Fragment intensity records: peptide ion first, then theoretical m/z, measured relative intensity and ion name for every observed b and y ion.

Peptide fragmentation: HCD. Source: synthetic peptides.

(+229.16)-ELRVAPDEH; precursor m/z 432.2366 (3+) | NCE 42
156.077 100% y1
505.795 49% b7^2
314.703 29% b3^2
359.213 25% b1
249.103 22% y4^2
399.755 13% b5^2
472.297 12% b2
285.119 7% y2
364.237 6% b4^2
448.282 6% b6^2
497.199 5% y4
400.146 3% y3
570.317 2% b8^2
628.398 1% b3

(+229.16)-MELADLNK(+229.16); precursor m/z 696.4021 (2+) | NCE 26
789.401 100% b5
603.403 87% y3
490.253 48% b2
902.551 34% y6
361.211 31% b1
1031.593 30% y7
674.374 28% b4
718.430 27% y4
376.276 26% y1
490.319 17% y2
1016.528 15% b7

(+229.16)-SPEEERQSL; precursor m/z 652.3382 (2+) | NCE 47
317.202 100% b1
543.298 71% b3
672.340 71% b4
632.336 42% y5
801.383 32% b5
987.474 32% y8
503.294 30% y4
132.102 21% y1
761.379 18% y6
219.134 17% y2
479.246 17% b6^2
890.421 7% y7
347.193 4% y3

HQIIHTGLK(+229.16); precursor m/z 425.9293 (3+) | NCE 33
376.276 100% y1
546.381 45% y3
492.293 32% b4
647.429 32% y4
315.180 20% b5^2
489.360 20% y2
379.209 15% b3
266.125 14% b2
392.748 11% y5^2
394.214 10% b7^2
365.703 8% b6^2
629.352 6% b5

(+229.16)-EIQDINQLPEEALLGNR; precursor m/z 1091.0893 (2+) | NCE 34
715.382 100% b4
998.527 82% y9
359.213 55% b1
1183.652 53% b8
1070.568 44% b7
472.297 36% b2
1466.796 30% y13
643.389 28% y6
600.355 26% b3
942.509 26% b6
1353.712 26% y12
828.466 24% b5
1111.611 22% y10
772.431 21% y7
175.119 17% y1
346.183 17% y3
459.267 12% y4
572.352 12% y5
1581.823 12% y14
1239.669 11% y11
1709.882 10% y15
1822.966 5% y16

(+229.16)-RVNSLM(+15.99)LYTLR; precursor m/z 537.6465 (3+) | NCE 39
175.119 100% y1
552.314 70% y4
665.398 51% y5
473.771 39% b6^2
343.711 33% b4^2
400.253 30% b5^2
389.251 29% y3
530.313 28% b7^2
288.203 16% y2
611.844 15% b8^2
193.639 14% b1^2
300.195 13% b3^2
662.368 10% b9^2
686.415 8% b4
812.433 7% y6
799.499 6% b5
243.174 3% b2^2
718.910 3% b10^2
946.534 3% b6
276.661 2% y4^2
333.203 2% y5^2
599.383 2% b3
925.518 2% y7